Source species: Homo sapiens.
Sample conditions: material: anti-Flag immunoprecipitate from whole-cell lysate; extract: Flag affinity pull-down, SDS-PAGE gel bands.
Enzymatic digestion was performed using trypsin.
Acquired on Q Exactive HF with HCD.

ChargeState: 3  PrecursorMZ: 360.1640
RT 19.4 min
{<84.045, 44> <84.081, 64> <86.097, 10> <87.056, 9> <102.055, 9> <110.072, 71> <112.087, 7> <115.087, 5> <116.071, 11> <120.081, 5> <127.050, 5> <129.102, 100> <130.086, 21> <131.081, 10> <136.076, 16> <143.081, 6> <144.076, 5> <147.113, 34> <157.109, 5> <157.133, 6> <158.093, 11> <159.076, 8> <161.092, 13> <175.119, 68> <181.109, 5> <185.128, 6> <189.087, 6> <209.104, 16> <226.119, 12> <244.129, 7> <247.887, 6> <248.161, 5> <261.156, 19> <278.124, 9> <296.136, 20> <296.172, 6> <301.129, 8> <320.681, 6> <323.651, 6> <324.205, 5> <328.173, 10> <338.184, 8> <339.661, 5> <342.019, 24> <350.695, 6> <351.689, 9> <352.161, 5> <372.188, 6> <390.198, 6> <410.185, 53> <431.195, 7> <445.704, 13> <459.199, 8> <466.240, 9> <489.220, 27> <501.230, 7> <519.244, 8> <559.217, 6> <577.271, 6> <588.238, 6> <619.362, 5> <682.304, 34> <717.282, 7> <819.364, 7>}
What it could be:
1. TSAHYEENK	0.99
Modified residues: none
Molecular formula: C45H67N13O18
Observed mass: 1077.470 Da
Fragment matches: [(129.102, "y1-H2O+"), (110.072, "Imm-H"), (84.081, "Imm-K-NH3"), (410.185, "y6++"), (84.045, "Imm-E-H2O"), (147.113, "y1+"), (682.304, "y5+"), (489.220, "y8++"), (130.086, "y1-NH3+"), (296.136, "int. SAH"), (261.156, "y2+"), (136.076, "Imm-Y"), (445.704, "y7++"), (161.092, "a2+"), (131.081, "y2++"), (102.055, "Imm-E"), (278.124, "int. SAH-H2O"), (87.056, "Imm-N"), (519.244, "y4+"), (459.199, "int. SAHY"), (244.129, "y2-NH3+"), (819.364, "y6+"), (501.230, "y4-H2O+"), (189.087, "b2+"), (559.217, "int. HYEE"), (372.188, "y3-H2O+"), (390.198, "y3+")]